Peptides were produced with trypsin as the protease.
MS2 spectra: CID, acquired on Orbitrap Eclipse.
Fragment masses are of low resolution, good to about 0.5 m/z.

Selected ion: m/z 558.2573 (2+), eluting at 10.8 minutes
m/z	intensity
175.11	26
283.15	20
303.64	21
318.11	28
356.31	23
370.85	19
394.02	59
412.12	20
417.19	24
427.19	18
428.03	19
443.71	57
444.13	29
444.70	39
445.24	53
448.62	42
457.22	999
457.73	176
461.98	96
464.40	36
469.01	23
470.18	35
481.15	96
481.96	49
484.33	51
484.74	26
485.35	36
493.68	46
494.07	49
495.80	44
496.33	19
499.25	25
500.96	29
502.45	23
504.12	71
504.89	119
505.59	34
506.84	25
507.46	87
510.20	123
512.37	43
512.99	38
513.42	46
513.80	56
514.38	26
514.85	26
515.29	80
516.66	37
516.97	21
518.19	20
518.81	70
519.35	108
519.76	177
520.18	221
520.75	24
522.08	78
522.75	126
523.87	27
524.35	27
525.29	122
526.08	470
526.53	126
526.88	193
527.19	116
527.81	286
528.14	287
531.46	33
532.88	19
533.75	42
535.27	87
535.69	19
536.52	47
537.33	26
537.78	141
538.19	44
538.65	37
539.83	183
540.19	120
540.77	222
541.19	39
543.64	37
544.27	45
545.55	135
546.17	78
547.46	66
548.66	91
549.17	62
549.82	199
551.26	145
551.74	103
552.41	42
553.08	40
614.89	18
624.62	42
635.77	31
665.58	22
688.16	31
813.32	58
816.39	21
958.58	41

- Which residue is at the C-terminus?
  R, arginine.

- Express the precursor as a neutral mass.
  The value is 1114.500 Da, the product of (m/z − 1.00728) and 2.

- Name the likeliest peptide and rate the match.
  - SDPQQDAAQR (almost certain, 99%)

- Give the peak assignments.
  427.19: y4-H2O | 445.24: y4 | 457.22: y8^2 | 538.19: b5-H2O | 813.32: b8 | 816.39: y7

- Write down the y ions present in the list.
  y4, y7 and y8.

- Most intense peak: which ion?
  The signal at m/z 457.22 is annotated y8^2: the last 8 residues (PQQDAAQR), charge 2+.

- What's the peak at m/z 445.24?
  m/z 445.24 is identified as y4, representing the last 4 residues (AAQR), charge 1+.